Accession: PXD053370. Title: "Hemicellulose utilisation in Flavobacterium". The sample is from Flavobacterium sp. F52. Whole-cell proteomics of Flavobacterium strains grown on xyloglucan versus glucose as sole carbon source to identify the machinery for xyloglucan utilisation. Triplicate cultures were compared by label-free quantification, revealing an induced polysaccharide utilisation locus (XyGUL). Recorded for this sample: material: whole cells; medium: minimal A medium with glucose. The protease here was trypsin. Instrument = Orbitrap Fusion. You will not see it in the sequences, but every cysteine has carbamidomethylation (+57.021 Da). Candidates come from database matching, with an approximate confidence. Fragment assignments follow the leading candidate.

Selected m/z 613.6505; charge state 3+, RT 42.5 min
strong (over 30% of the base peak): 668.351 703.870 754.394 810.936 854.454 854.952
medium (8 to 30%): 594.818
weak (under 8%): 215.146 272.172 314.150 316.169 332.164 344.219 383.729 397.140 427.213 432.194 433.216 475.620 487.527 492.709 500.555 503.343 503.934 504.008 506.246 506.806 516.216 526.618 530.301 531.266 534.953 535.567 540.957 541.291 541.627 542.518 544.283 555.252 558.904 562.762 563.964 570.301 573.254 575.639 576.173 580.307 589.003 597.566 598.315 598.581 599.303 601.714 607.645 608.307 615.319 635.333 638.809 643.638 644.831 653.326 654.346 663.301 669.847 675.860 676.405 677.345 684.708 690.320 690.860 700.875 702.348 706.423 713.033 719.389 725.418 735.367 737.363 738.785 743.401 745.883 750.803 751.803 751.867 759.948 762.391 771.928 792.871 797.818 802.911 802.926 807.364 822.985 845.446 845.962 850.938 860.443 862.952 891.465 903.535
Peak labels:
- 314.150: b3-18
- 332.164: b3
- 433.216: b4
- 530.301: y9^2
- 540.957: y14^3
- 541.291: y14^3+i
- 541.627: y14^3+2i
- 594.818: y10^2
- 607.645: prec-18^3
- 615.319: y5-17
- 668.351: y11^2
- 702.348: y6-17
- 703.870: y12^2
- 745.883: y13-17^2
- 754.394: y13^2
- 810.936: y14^2
- 845.446: y15-18^2
- 854.454: y15^2
- 854.952: y15^2+i
Best match: MSITAFENLISTAERR (high, 99%)
PTMs: none
Chemical formula: C78H131N23O26S
Precursor mass error: -3.2 ppm
Matched intensity: 67%
Precursor neutral mass: 1837.930 Da